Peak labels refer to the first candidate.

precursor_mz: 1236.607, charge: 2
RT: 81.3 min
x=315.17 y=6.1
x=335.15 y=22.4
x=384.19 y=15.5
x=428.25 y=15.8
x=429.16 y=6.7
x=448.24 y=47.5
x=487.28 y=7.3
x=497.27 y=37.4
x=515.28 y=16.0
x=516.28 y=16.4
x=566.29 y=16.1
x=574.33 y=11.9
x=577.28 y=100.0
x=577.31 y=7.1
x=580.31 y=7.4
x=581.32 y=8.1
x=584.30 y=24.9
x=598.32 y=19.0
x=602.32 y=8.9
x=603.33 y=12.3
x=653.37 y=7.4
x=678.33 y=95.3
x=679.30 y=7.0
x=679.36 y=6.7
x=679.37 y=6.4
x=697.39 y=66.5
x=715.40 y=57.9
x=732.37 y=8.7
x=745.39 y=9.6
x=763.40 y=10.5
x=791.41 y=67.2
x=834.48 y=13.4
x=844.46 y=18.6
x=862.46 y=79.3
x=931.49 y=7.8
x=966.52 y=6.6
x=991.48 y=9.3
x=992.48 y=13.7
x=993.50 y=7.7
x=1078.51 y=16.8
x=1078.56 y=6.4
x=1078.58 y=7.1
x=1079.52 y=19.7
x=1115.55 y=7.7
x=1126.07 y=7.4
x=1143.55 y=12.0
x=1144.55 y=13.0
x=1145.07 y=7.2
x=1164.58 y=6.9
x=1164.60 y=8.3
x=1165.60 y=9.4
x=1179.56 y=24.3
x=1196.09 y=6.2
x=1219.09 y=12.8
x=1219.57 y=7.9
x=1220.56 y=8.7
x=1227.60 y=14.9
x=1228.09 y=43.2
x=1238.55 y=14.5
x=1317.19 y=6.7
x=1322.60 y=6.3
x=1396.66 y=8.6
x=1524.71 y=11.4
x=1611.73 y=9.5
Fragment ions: [(315.17, "b_4"), (335.15, "y_2"), (428.25, "b_5"), (448.24, "y_3"), (487.28, "a_6"), (497.27, "b_6-H2O"), (515.28, "b_6"), (577.28, "y_4"), (584.30, "b_7-H2O"), (602.32, "b_7"), (678.33, "y_5"), (697.39, "b_8-H2O"), (715.40, "b_8"), (791.41, "y_6"), (844.46, "b_9-H2O"), (862.46, "b_9"), (931.49, "b_10-H2O"), (991.48, "y_8"), (1078.51, "y_9"), (1079.52, "y_19^2"), (1143.55, "y_21^2"), (1164.58, "b_12"), (1179.56, "y_10"), (1227.60, "precursor-H2O^2"), (1228.09, "precursor-NH3^2")]
Top hit: VSGALSSIFSQSETSEALTEIC(cam)R (0.99)
Modifications: carbamidomethylation on C22 | Chemical formula: C103H170N28O40S | Theoretical neutral mass: 2471.1850 Da | Share of listed intensity explained: 69% | Bonds covered: 16 of 22 | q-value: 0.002 | Precursor neutral mass: 2471.199 Da | Order not shown by the fragments: V1-S2, G3-A4, S10-S12, E16-A17, C22-R23

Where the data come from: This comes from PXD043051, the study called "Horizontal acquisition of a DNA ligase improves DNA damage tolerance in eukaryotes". The biological material was derived from Adineta vaga. Conditions of this sample: material: whole animal soluble protein extract. The digesting enzyme was trypsin. The spectra were recorded on timsTOF Pro.